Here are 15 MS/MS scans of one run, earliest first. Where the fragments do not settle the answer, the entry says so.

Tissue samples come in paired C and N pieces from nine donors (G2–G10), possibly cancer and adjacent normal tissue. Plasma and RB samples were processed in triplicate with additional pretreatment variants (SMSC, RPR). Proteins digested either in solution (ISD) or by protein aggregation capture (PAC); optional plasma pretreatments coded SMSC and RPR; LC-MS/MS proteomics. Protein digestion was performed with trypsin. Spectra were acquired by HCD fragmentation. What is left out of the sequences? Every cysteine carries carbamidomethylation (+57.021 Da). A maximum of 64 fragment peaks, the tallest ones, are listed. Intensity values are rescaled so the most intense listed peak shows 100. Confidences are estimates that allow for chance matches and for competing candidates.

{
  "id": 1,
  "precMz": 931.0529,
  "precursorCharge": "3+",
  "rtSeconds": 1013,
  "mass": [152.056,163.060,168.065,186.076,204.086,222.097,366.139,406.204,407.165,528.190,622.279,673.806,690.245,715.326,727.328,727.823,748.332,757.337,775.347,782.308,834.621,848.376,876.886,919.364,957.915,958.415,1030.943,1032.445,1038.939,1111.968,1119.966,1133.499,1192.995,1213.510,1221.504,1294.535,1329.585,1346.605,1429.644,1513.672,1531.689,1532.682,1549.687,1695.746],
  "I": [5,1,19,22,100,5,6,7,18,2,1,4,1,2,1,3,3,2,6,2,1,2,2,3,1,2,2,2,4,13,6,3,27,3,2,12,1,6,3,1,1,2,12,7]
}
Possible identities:
- N[+1444.5339]VTLHCTDGSSR - 90%
Chemical formula: C108H179N23O60S; Theoretical neutral mass: 2790.1383 Da; Explained intensity: 67%; Neutral mass: 2790.137 Da
Fragment matches: 168.065 HexNAc-2H2O oxonium | 186.076 HexNAc-H2O oxonium | 204.086 HexNAc oxonium | 366.139 HexHexNAc oxonium | 406.204 y4 | 528.190 Hex2HexNAc oxonium | 622.279 y6 | 673.806 Y0^2 | 775.347 Y1^2 | 782.308 y7 | 848.376 Y1+Fuc^2 | 876.886 Y2^2 | 919.364 y8 | 957.915 Y3^2 | 958.415 Y3^2 isotope | 1032.445 y9 | 1038.939 Y4^2 | 1119.966 Y5^2 | 1133.499 y10 | 1346.605 Y0 | 1549.687 Y1 | 1695.746 Y1+Fuc

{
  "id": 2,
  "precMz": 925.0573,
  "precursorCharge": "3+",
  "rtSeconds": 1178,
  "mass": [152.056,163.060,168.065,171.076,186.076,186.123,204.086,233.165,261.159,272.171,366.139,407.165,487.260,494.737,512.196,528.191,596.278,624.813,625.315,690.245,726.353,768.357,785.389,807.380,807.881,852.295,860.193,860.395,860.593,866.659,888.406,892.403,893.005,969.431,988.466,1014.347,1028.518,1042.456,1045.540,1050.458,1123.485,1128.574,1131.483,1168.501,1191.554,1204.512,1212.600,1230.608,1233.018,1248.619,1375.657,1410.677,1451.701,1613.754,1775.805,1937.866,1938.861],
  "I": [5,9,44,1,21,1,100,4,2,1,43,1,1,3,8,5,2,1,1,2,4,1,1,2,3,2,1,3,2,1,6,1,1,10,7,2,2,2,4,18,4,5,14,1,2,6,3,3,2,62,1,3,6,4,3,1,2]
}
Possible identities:
- FLPSN[+1727.6130]GSAPR - 90%
Chemical formula: C112H181N17O63; Theoretical neutral mass: 2772.1482 Da; Explained intensity: 76%; Neutral mass: 2772.150 Da
Fragment matches: 168.065 HexNAc-2H2O oxonium | 186.076 HexNAc-H2O oxonium | 204.086 HexNAc oxonium | 233.165 a2 | 261.159 b2 | 272.171 y2 | 366.139 HexHexNAc oxonium | 487.260 y5 | 512.196 HexHexNAcFuc oxonium | 528.191 Hex2HexNAc oxonium | 624.813 Y1^2 | 625.315 Y1^2 isotope | 726.353 Y2^2 | 768.357 y8-17 | 785.389 y8 | 807.380 Y3^2 | 807.881 Y3^2 isotope | 888.406 Y4^2 | 969.431 Y5^2 | 1045.540 Y0 | 1248.619 Y1 | 1451.701 Y2 | 1613.754 Y3 | 1775.805 Y4 | 1937.866 Y5 | 1938.861 Y5 isotope

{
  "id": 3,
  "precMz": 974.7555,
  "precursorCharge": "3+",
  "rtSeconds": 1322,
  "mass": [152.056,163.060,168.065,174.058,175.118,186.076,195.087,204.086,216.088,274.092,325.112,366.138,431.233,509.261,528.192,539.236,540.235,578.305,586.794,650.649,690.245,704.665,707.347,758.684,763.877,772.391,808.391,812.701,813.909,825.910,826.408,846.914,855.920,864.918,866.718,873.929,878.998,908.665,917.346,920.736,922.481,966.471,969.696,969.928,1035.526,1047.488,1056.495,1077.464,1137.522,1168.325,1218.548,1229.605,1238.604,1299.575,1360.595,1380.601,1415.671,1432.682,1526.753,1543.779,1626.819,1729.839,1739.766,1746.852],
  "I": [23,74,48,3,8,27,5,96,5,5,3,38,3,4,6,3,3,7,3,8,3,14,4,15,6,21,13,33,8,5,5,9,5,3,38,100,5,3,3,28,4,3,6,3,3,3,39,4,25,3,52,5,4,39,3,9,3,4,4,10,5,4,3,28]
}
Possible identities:
- KWGHNITEFQQR carrying about 1378 Da of N-glycan of unsettled composition - 90%
Neutral mass: 2921.245 Da
Fragment matches: 168.065 HexNAc-2H2O oxonium | 175.118 y1 | 186.076 HexNAc-H2O oxonium | 195.087 int. GH | 204.086 HexNAc oxonium | 366.138 HexHexNAc oxonium | 431.233 y3 | 509.261 b4 | 528.192 Hex2HexNAc oxonium | 578.305 y4 | 586.794 y9^2 | 650.649 Y2^3 | 704.665 Y3^3 | 707.347 y5 | 758.684 Y4^3 | 772.391 Y0^2 | 808.391 y6 | 812.701 Y5^3 | 873.929 Y1^2 | 966.471 b8 | 1035.526 y8 | 1056.495 Y3^2 | 1137.522 Y4^2 | 1218.548 Y5^2 | 1229.605 y10 | 1415.671 y11 | 1543.779 Y0 | 1746.852 Y1

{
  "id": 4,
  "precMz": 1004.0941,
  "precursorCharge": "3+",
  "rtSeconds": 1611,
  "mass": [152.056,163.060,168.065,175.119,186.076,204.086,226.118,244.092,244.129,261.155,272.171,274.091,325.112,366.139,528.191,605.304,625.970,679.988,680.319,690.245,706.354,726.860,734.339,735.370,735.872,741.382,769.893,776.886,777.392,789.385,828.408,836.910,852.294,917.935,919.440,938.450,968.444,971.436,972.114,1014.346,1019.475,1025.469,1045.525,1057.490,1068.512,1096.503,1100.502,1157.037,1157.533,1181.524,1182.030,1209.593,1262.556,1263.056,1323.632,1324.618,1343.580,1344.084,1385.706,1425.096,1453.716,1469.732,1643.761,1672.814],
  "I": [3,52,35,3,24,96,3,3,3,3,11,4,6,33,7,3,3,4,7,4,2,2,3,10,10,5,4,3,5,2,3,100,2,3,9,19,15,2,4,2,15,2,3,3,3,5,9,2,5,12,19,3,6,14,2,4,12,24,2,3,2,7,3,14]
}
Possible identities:
- GRDIYTFDGALNK carrying about 1541 Da of N-glycan of unsettled composition - 90%
Neutral mass: 3009.260 Da
Fragment matches: 168.065 HexNAc-2H2O oxonium | 186.076 HexNAc-H2O oxonium | 204.086 HexNAc oxonium | 244.092 int. DGA | 244.129 y2-17 | 261.155 y2 | 366.139 HexHexNAc oxonium | 528.191 Hex2HexNAc oxonium | 605.304 b5 | 625.970 Y2^3 | 679.988 Y3^3 | 680.319 Y3^3 isotope | 706.354 b6 | 735.370 Y0^2 | 735.872 Y0^2 isotope | 836.910 Y1^2 | 938.450 Y2^2 | 968.444 b8 | 1019.475 Y3^2 | 1025.469 b9 | 1068.512 a10 | 1096.503 b10 | 1100.502 Y4^2 | 1181.524 Y5^2 | 1182.030 Y5^2 isotope | 1209.593 b11 | 1323.632 b12 | 1469.732 Y0 | 1672.814 Y1

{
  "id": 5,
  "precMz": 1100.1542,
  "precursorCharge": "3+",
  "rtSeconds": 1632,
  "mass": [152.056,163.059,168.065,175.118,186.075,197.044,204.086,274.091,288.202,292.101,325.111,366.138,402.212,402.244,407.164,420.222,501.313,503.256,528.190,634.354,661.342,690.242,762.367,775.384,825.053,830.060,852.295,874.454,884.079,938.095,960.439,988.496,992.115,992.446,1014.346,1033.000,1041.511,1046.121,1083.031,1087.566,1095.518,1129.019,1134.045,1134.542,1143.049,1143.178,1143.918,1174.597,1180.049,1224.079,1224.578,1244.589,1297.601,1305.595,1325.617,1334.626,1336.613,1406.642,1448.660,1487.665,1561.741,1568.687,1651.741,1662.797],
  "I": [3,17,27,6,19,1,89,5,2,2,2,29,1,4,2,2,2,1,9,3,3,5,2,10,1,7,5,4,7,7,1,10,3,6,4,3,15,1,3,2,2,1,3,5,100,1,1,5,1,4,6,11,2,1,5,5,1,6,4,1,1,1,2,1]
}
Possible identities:
- KYQTLNCSVNVNCVNIR, glycosylated (about 1216 Da of glycan, composition uncertain) - 90%
Neutral mass: 3297.441 Da
Fragment matches: 168.065 HexNAc-2H2O oxonium | 175.118 y1 | 186.075 HexNAc-H2O oxonium | 204.086 HexNAc oxonium | 288.202 y2 | 366.138 HexHexNAc oxonium | 402.212 b3-18 | 402.244 y3 | 420.222 b3 | 501.313 y4 | 503.256 b4-18 | 528.190 Hex2HexNAc oxonium | 634.354 b5 | 661.342 y5 | 762.367 Y1^3 | 775.384 y6 | 830.060 Y2^3 | 874.454 y7 | 884.079 Y3^3 | 938.095 Y4^3 | 988.496 y8 | 992.115 Y5^3 | 992.446 Y5^3 isotope | 1041.511 Y0^2 | 1087.566 y9 | 1143.049 Y1^2 | 1174.597 y10 | 1244.589 Y2^2 | 1325.617 Y3^2 | 1334.626 y11 | 1406.642 Y4^2 | 1448.660 y12 | 1487.665 Y5^2 | 1561.741 y13 | 1662.797 y14

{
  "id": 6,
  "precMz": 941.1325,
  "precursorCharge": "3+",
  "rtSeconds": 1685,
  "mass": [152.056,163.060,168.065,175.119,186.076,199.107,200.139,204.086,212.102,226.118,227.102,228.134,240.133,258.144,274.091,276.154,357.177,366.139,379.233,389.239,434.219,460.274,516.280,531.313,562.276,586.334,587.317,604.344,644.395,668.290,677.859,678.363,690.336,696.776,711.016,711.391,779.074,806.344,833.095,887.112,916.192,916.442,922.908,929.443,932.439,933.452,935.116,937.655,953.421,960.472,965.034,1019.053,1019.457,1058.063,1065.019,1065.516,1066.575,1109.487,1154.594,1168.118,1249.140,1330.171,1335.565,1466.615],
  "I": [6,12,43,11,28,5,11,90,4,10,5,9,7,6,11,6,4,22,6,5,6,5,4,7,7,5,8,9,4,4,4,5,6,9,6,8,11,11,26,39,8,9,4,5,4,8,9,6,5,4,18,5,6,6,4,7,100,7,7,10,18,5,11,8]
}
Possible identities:
- NLEKN[+892.3172]STKQEILAALEK - 90%
Chemical formula: C117H201N25O54; Theoretical neutral mass: 2820.3751 Da; Explained intensity: 63%; Neutral mass: 2820.376 Da
Fragment matches: 168.065 HexNAc-2H2O oxonium | 186.076 HexNAc-H2O oxonium | 200.139 a2 | 204.086 HexNAc oxonium | 228.134 b2 | 258.144 y2-18 | 276.154 y2 | 357.177 b3 | 366.139 HexHexNAc oxonium | 389.239 y3 | 460.274 y4 | 531.313 y5 | 644.395 y6 | 711.391 Y1^3 | 779.074 Y2^3 | 833.095 Y3^3 | 887.112 Y4^3 | 965.034 Y0^2 | 1066.575 Y1^2 | 1168.118 Y2^2 | 1249.140 Y3^2 | 1330.171 Y4^2

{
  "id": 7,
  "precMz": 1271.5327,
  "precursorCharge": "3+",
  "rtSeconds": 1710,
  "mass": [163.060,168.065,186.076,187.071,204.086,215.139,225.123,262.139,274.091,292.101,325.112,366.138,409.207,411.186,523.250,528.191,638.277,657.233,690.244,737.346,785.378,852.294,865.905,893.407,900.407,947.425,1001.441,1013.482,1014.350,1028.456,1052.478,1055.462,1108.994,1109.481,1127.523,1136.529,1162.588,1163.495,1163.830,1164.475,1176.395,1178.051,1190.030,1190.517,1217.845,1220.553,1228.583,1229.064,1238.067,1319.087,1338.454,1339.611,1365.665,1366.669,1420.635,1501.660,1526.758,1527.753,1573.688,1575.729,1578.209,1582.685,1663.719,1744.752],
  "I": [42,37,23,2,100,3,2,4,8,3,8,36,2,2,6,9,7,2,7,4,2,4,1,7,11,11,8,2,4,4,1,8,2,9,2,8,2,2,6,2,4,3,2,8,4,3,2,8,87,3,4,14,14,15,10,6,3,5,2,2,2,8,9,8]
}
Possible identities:
- ELEGMAGNKNNTIYVDNFDK plus an N-glycan near 1541 Da; its composition is open - 90%
Neutral mass: 3811.576 Da
Fragment matches: 168.065 HexNAc-2H2O oxonium | 186.076 HexNAc-H2O oxonium | 187.071 int. EG | 204.086 HexNAc oxonium | 215.139 a2 | 225.123 b2-18 | 262.139 y2 | 366.138 HexHexNAc oxonium | 409.207 y3 | 411.186 b4-18 | 523.250 y4 | 528.191 Hex2HexNAc oxonium | 638.277 y5 | 737.346 y6 | 893.407 Y2^3 | 900.407 y7 | 947.425 Y3^3 | 1001.441 Y4^3 | 1013.482 y8 | 1055.462 Y5^3 | 1136.529 Y0^2 | 1228.583 y10 | 1238.067 Y1^2 | 1339.611 Y2^2 | 1420.635 Y3^2 | 1501.660 Y4^2 | 1582.685 Y5^2

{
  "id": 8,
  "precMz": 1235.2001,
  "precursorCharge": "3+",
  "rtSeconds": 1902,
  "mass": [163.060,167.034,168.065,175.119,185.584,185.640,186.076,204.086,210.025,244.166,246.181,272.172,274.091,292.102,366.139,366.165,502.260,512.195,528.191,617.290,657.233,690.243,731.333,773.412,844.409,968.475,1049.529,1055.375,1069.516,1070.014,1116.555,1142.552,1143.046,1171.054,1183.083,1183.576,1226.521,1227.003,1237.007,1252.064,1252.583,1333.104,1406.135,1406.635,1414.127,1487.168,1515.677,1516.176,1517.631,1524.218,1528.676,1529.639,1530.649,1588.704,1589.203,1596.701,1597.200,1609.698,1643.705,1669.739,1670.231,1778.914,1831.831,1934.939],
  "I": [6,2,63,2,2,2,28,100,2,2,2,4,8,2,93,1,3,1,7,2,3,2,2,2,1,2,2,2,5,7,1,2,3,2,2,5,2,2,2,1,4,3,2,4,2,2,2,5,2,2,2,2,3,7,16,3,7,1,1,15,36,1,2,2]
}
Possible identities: no confident match
Neutral mass: 3702.578 Da

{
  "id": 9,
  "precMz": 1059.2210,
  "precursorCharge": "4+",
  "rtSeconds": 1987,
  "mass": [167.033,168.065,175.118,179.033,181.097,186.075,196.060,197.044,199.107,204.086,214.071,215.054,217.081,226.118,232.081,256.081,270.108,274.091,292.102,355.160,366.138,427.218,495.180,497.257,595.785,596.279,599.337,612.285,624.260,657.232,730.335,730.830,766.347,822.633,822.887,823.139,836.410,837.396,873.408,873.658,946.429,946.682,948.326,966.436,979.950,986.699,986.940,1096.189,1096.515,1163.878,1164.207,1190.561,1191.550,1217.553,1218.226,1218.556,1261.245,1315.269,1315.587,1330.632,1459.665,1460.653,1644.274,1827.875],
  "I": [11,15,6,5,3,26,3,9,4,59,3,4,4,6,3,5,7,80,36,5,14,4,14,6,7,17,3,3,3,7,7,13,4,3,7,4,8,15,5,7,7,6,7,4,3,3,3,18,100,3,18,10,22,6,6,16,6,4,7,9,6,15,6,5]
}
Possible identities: no confident match
Neutral mass: 4232.855 Da

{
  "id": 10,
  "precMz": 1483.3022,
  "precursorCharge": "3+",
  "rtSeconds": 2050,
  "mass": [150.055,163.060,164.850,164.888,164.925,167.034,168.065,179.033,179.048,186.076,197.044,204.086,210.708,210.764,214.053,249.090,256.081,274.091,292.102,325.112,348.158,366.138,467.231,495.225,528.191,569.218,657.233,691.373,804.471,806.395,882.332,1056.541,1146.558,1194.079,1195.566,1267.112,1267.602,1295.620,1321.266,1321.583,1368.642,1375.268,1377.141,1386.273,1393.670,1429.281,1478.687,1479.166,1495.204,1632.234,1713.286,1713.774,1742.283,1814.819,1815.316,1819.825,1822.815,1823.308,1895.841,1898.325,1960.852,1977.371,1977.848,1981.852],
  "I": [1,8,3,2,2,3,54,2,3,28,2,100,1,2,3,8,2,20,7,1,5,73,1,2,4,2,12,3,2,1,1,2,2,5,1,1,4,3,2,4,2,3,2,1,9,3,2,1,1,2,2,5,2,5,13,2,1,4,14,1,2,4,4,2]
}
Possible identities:
- TM[+15.9949]VFPVMYLNESVHIDKETASR, glycosylated (about 1865 Da of glycan, composition uncertain) - 90%
Neutral mass: 4446.885 Da
Fragment matches: 168.065 HexNAc-2H2O oxonium | 186.076 HexNAc-H2O oxonium | 204.086 HexNAc oxonium | 249.090 b2 | 348.158 b3 | 366.138 HexHexNAc oxonium | 467.231 a4 | 495.225 b4 | 528.191 Hex2HexNAc oxonium | 691.373 y6 | 806.395 y7 | 1056.541 y9 | 1393.670 Y1^2 | 1495.204 Y2^2

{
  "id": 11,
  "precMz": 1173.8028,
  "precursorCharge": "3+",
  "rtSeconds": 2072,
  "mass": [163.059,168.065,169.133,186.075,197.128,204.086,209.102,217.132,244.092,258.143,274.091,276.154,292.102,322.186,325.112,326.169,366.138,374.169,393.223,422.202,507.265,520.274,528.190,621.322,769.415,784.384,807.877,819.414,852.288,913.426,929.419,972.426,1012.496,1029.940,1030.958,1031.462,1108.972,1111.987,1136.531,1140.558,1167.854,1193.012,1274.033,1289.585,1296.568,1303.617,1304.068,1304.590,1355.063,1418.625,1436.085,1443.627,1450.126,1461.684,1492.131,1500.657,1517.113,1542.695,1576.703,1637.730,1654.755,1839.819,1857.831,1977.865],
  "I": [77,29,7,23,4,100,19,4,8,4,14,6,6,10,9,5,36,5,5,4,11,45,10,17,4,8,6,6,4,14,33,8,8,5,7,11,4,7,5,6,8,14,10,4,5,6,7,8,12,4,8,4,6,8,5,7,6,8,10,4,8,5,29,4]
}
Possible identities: no peptide assigned
Neutral mass: 3518.387 Da

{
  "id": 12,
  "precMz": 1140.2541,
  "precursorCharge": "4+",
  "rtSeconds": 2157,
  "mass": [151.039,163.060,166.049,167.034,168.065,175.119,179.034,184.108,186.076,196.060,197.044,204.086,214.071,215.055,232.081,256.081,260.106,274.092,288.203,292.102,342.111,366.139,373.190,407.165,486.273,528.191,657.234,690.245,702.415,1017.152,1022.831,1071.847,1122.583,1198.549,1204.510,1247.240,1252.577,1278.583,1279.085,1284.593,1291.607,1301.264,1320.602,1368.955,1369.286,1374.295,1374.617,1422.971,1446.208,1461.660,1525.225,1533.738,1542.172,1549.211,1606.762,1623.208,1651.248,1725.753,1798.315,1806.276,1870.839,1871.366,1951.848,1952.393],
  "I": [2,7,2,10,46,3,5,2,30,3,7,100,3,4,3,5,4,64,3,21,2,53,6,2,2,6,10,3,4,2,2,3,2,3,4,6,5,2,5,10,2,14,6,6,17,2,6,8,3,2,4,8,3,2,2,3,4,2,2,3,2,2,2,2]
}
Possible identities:
- QMLIVITDGESHDHDQLN[+1694.6027]DTALELR - 90%
Chemical formula: C185H301N39O91S; Theoretical neutral mass: 4556.9845 Da; Explained intensity: 66%; Neutral mass: 4556.987 Da
Fragment matches: 168.065 HexNAc-2H2O oxonium | 175.119 y1 | 186.076 HexNAc-H2O oxonium | 204.086 HexNAc oxonium | 260.106 b2 | 274.092 NeuAc-H2O oxonium | 288.203 y2 | 292.102 NeuAc oxonium | 366.139 HexHexNAc oxonium | 373.190 b3 | 486.273 b4 | 528.191 Hex2HexNAc oxonium | 657.234 HexHexNAcNeuAc oxonium | 702.415 y6 | 1022.831 Y1^3 | 1198.549 Y4^3 | 1252.577 Y5^3 | 1533.738 Y1^2 | 1606.762 Y1+Fuc^2

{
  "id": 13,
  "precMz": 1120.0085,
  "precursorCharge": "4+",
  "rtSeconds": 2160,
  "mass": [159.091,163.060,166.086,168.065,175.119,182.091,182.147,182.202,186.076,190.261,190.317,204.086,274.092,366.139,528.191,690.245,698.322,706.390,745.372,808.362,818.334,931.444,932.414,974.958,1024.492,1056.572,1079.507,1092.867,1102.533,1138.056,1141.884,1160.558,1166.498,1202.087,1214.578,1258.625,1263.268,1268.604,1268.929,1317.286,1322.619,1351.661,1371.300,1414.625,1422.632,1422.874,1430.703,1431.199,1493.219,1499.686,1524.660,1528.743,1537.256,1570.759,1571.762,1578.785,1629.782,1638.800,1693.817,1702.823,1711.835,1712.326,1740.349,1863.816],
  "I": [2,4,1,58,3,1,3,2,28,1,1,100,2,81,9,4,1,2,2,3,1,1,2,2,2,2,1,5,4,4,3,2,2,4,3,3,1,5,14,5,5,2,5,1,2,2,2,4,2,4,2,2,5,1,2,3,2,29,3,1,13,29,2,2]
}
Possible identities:
- VNGTWLQAGVVSWGEGCAQPNRPGIYTR with an N-glycan of about 1404 Da, composition not settled - 90%
Neutral mass: 4476.005 Da
Fragment matches: 159.091 imm(W) | 168.065 HexNAc-2H2O oxonium | 175.119 y1 | 186.076 HexNAc-H2O oxonium | 204.086 HexNAc oxonium | 366.139 HexHexNAc oxonium | 528.191 Hex2HexNAc oxonium | 706.390 y6 | 745.372 y13^2 | 931.444 y16^2 | 974.958 y17^2 | 1024.492 y18^2 | 1056.572 y9-17 | 1092.867 Y1^3 | 1102.533 y20^2 | 1138.056 y21^2 | 1160.558 Y2^3 | 1202.087 y22^2 | 1214.578 Y3^3 | 1258.625 y23^2 | 1268.604 Y4^3 | 1268.929 Y4^3 isotope | 1322.619 Y5^3 | 1351.661 y24^2 | 1430.703 y26^2 | 1431.199 y26^2 isotope | 1537.256 Y0^2 | 1638.800 Y1^2 | 1711.835 Y1+Fuc^2 | 1712.326 Y1+Fuc^2 isotope | 1740.349 Y2^2

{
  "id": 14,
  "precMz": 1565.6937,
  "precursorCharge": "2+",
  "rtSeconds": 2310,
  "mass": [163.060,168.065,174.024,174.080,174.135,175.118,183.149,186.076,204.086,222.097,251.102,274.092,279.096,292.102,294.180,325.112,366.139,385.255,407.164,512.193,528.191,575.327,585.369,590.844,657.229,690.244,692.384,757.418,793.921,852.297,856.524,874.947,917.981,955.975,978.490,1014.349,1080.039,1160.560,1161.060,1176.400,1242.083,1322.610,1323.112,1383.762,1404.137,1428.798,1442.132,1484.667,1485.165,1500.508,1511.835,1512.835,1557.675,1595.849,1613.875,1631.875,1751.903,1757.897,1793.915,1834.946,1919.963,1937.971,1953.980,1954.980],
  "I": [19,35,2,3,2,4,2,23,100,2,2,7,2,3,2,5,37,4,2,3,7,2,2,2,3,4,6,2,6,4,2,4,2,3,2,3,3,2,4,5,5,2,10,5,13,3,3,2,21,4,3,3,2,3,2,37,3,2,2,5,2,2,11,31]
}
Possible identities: unassigned
Neutral mass: 3129.373 Da

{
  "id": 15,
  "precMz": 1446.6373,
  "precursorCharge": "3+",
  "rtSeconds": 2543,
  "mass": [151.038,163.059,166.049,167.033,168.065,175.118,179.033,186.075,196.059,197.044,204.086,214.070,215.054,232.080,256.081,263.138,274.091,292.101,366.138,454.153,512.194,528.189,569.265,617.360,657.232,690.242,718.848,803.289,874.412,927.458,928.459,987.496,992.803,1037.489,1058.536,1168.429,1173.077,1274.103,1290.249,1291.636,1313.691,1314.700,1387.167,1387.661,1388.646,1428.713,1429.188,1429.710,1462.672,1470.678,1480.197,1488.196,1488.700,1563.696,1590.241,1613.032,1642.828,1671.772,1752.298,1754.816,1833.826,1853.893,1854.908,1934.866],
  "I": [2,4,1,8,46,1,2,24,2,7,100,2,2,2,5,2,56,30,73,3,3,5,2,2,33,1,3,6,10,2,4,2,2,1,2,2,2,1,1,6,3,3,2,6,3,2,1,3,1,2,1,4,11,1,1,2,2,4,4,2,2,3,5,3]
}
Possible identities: unknown
Neutral mass: 4336.890 Da